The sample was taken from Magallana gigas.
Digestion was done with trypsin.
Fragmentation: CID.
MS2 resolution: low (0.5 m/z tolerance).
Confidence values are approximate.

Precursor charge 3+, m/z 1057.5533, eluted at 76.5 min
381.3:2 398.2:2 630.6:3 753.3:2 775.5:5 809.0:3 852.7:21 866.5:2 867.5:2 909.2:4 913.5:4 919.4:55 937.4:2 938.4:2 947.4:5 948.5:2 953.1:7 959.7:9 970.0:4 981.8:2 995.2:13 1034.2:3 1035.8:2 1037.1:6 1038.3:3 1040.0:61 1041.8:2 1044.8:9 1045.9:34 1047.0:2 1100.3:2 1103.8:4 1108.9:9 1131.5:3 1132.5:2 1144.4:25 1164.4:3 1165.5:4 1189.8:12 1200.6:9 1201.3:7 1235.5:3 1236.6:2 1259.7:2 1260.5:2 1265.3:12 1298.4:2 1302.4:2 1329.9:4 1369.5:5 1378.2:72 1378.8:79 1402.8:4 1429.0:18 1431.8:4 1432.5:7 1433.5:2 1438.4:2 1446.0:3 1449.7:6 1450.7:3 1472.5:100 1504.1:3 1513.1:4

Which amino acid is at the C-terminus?
K (lysine).

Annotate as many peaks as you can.
775.5 (y7) | 1131.5 (y11) | 1259.7 (y12) | 1431.8 (y14) | 809.0 (y16++) | 852.7 (y17++) | 909.2 (y18++) | 959.7 (y19++) | 995.2 (y20++) | 1044.8 (y21++) | 1108.9 (y22++) | 1144.4 (y23++) | 1200.6 (y24++) | 1265.3 (y25++) | 1329.9 (y26++) | 1378.2 (y27++) | 919.4 (y27+++) | 1429.0 (y28++) | 1472.5 (y29++) | 398.2 (b4-H2O) | 753.3 (b7-H2O) | 866.5 (b8-H2O) | 1165.5 (b11-NH3) | 1449.7 (b14-H2O) | 1189.8 (b24-H2O++) | 1402.8 (b28-H2O++) | 1132.5 (y11 13C)

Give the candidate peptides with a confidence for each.
QVSTPEEIAQVATISANGDKAIGDLIAEAMK
Est. probability: 99%
Next best: nothing close

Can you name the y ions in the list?
y7, y11, y12, y14, y16, y17, y18, y19, y20, y21, y22, y23, y24, y25, y26, y27, y28 and y29.

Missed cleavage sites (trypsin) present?
1, on the C-terminal side of K20.

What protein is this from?
Heat shock protein 60 (A0A8W8MC43), residues 158 to 188 (not unique: other genes encoding it, 2).

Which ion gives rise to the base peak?
Peak m/z 1472.5 -> y29++: the last 29 residues (STPEEIAQVATISANGDKAIGDLIAEAMK), charge 2+.